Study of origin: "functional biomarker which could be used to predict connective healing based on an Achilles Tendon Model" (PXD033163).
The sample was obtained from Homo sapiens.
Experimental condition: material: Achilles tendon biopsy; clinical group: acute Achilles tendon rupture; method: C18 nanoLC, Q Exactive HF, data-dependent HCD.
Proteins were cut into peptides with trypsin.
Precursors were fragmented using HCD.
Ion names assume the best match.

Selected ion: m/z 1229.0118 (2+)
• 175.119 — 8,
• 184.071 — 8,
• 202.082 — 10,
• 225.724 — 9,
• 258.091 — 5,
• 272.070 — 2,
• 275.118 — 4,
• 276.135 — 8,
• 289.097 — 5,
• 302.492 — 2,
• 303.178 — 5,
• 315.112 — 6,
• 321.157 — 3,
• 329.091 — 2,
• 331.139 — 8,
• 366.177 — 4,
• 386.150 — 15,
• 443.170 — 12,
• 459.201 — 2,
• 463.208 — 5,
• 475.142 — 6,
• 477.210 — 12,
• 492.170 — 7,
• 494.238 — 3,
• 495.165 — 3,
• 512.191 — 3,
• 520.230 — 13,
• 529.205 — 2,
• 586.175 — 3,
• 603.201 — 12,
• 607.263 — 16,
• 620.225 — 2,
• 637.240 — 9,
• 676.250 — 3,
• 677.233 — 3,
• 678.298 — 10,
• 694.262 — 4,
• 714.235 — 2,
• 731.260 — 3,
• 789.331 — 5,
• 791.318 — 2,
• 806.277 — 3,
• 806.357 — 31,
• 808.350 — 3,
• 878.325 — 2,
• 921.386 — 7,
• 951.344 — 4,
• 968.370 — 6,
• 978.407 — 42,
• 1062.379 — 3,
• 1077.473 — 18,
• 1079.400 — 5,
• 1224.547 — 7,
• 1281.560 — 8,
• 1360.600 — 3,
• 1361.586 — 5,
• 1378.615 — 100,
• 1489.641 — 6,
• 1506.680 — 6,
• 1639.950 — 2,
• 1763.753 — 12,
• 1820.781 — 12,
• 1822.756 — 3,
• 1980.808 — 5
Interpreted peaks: y1 +R (175.119), y2 +Q (303.178), y3 +C[Carbamidomethyl] (463.208), y4 +G (520.230), y5 +S (607.263), y6 +A (678.298), y7 +Q (806.357), y8 +D (921.386), y9 +G (978.407), y10 +V (1077.473), y11 +F (1224.547), y12 +G (1281.560), y13 +P (1378.615), y14 +Q (1506.680), y16 +PC[Carbamidomethyl] (1763.753), y17 +G (1820.781), y18 +C[Carbamidomethyl] (1980.808), b2 +[Carbamidomethyl]-GS (202.082), b4 +FQ (477.210), b5 +C[Carbamidomethyl] (637.240), b6 +G (694.262), b7 +P (791.318), b8 +C[Carbamidomethyl] (951.344), b9 +Q (1079.400), y7-17 (789.331), y13-18 (1360.600), y13-17 (1361.586), y14-17 (1489.641), b2-18 (184.071), b3-18 (331.139), b4-18 (459.201), b6-18 (676.250), b6-17 (677.233), b9-17 (1062.379), a3 (321.157), int(PC[Carbamidomethyl]) (258.091), int(FQ) (276.135), int(QC[Carbamidomethyl]) (289.097), int(C[Carbamidomethyl]GP) (315.112), int(PC[Carbamidomethyl]Q) (386.150), int(QC[Carbamidomethyl]GP) (443.170), int(C[Carbamidomethyl]GPC[Carbamidomethyl]) (475.142)
Peptide call: [Carbamidomethyl]-GSFQC[Carbamidomethyl]GPC[Carbamidomethyl]QPGFVGDQASGC[Carbamidomethyl]QR
P(correct): 35%
Other possibilities: something unlisted (65%)